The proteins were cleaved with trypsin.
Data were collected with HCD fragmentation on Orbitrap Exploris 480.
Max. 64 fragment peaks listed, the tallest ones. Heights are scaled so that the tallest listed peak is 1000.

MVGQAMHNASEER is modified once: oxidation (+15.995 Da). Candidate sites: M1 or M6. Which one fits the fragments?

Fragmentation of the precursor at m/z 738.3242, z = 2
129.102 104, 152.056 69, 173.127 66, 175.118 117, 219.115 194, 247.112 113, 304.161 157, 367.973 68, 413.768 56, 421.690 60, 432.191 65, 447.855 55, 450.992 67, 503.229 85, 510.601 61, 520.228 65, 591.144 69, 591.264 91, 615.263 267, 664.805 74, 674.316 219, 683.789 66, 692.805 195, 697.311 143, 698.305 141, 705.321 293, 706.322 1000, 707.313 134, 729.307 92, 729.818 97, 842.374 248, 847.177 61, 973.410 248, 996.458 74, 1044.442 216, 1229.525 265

Putting the modification on M1 matches y11^2+ at 615.263, y8 at 973.410 and y11 at 1229.525; putting it on M6 does not. The modification lies on M1, hence M(ox)VGQAMHNASEER.

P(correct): 99%
Annotation: 706.322 = precursor-CH4SO^2+; 705.321 = y6; 615.263 = y11^2+; 1229.525 = y11; 973.410 = y8; 842.374 = y7; 1044.442 = y9; 219.115 = a2; 304.161 = y2; 175.118 = y1; 247.112 = b2; 729.818 = precursor-NH3^2+; 729.307 = precursor-H2O^2+; 591.264 = y5; 503.229 = b5; 664.805 = y12^2+; 520.228 = y4; 432.191 = b4; 421.690 = y7^2+